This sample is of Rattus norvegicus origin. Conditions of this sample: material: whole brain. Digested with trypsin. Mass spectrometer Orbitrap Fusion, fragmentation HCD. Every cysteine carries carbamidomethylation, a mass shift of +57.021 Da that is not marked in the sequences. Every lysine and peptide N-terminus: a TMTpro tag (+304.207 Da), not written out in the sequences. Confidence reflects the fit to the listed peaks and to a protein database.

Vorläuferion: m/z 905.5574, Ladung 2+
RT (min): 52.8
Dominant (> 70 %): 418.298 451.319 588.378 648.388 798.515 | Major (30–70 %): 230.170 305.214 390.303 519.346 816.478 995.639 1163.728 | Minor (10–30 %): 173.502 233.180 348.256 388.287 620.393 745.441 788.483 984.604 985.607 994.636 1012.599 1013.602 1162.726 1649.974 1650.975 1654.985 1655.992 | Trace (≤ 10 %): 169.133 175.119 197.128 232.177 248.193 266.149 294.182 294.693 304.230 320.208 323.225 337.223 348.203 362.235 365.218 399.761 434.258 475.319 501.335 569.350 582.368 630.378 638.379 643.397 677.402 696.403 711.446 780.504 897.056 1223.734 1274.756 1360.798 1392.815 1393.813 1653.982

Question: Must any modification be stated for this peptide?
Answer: Modifications to report: none.

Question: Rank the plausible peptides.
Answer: LTEPAPVPIHK (99%)

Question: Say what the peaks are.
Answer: 169.133 [PV-CO internal], 197.128 [PV internal], 266.149 [PAP internal], 294.182 [PVP internal], 305.214 [cleaved tag], 348.203 [PIH internal], 365.218 [PAPV internal], 390.303 [a1], 418.298 [b1], 451.319 [y1], 501.335 [b2-H2O], 519.346 [b2], 588.378 [y2], 620.393 [a3], 630.378 [b3-H2O], 648.388 [b3], 745.441 [b4], 780.504 [y4-H2O], 788.483 [a5], 798.515 [y4], 816.478 [b5], 984.604 [a7], 985.607 [a7 iso1], 994.636 [y6], 1012.599 [b7], 1013.602 [b7 iso1], 1162.726 [y8], 1392.815 [y10]

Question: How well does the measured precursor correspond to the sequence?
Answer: -0.4 ppm, based on a calculated m/z of 905.5578.

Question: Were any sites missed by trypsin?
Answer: Zero missed sites.

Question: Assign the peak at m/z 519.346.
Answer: It is b2 at m/z 519.346: the first 2 residues (LT), charge 1+.

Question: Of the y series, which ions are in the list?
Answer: y1, y2, y4, y6, y8 and y10.